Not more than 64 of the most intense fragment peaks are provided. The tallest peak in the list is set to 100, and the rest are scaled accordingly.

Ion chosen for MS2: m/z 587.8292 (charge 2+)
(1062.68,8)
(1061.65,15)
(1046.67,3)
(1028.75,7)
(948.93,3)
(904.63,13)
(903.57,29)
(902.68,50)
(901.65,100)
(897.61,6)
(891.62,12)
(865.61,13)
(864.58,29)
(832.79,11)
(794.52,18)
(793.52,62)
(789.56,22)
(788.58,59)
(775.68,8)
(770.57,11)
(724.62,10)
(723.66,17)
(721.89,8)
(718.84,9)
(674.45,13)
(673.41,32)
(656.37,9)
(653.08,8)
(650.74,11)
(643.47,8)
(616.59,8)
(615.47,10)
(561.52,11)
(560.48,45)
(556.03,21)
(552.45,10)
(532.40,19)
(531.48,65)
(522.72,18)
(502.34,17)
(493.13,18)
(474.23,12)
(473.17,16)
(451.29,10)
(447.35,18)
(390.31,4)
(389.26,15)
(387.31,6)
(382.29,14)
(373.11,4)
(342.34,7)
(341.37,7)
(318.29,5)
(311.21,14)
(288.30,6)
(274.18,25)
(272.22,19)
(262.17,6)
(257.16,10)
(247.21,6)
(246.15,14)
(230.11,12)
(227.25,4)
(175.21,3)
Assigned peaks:
y7	901.65
y8++	531.48
y6	788.58
y7 isotope	902.68
y4	560.48
y5	673.41
b2	274.18
y6 isotope	789.56
y3	447.35
b4	502.34
y8	1061.65
a2	246.15
y5 isotope	674.45
y4 isotope	561.52
y6-H2O	770.57
b5	615.47
y7++	451.29
y8 isotope	1062.68
b8	1028.75
y2	262.17
b3	387.31
Sequence: IC[Carbamidomethyl]LDILK[Carbamidomethyl]DK
Confidence: leaning, 65%
Other candidates: IC[Carbamidomethyl]LDILKD[Carbamidomethyl]K - doubtful, 10%
These differ only in where the modification sits.
Neutral mass: 1173.644 Da

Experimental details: Species sampled: Homo sapiens. Sample details: strain: MDA-MB-231; material: cells; extract: avidin pulldown of biotinylated proteins. Cleaved with trypsin. The data come from LTQ Orbitrap Velos. The fragment scans are low resolution (about ±0.5 m/z).